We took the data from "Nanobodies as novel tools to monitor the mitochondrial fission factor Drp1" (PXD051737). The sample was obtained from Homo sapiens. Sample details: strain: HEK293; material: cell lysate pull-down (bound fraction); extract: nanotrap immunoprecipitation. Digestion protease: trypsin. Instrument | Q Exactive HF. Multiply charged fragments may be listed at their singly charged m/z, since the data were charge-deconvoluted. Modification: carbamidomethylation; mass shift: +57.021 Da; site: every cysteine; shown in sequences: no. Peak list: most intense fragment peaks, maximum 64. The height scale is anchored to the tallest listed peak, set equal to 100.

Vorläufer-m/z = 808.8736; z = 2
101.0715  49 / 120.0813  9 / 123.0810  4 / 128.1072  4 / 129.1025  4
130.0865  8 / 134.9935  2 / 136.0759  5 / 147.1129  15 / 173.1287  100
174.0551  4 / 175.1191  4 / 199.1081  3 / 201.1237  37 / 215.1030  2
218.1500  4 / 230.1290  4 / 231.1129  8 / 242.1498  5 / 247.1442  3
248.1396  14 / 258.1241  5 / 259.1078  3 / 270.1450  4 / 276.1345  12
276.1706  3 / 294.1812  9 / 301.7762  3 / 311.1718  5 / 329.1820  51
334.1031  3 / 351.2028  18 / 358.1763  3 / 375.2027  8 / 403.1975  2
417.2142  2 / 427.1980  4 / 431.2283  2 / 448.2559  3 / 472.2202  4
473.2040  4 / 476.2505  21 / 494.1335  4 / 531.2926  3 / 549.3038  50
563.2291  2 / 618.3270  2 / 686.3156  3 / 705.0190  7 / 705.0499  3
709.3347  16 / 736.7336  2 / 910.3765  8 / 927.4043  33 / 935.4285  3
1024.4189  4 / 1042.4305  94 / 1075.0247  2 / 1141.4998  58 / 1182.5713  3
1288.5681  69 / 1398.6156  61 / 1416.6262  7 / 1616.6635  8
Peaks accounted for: 147.1129 = y1 +K, 294.1812 = y2 +F, 351.2028 = y3 +G, 549.3038 = y5 +PT, 709.3347 = y6 +C, 927.4043 = y7 +W[+31.9898], 1042.4305 = y8 +D, 1141.4998 = y9 +V, 1288.5681 = y10 +F, 1416.6262 = y11 +Q, 201.1237 = b2 +SI, 329.1820 = b3 +Q, 476.2505 = b4 +F, 129.1025 = y1-H2O, 130.0865 = y1-NH3, 276.1706 = y2-H2O, 531.2926 = y5-H2O, 910.3765 = y7-NH3, 1024.4189 = y8-H2O, 1398.6156 = y11-H2O, 311.1718 = b3-H2O, 173.1287 = a2, 448.2559 = a4, 199.1081 = internal PT, 215.1030 = internal VD, 242.1498 = internal IQ, 247.1442 = internal FV, 248.1396 = internal QF-CO, 276.1345 = internal QF, 334.1031 = internal DW[+31.9898], 375.2027 = internal QFV, 403.1975 = internal PTGF, 494.1335 = internal DW[+31.9898]C, 101.0715 = Q immonium, 120.0813 = F immonium
Proposed peptide: SIQFVDW[+31.9898]CPTGFK
Match probability: 90%
Not ruled out: -
Elemental formula: C74H105N17O22S | Theoretical neutral mass: 1615.7341 Da | Error: -0.9 ppm | Residues whose order the peaks leave open: S1-I2, P9-T10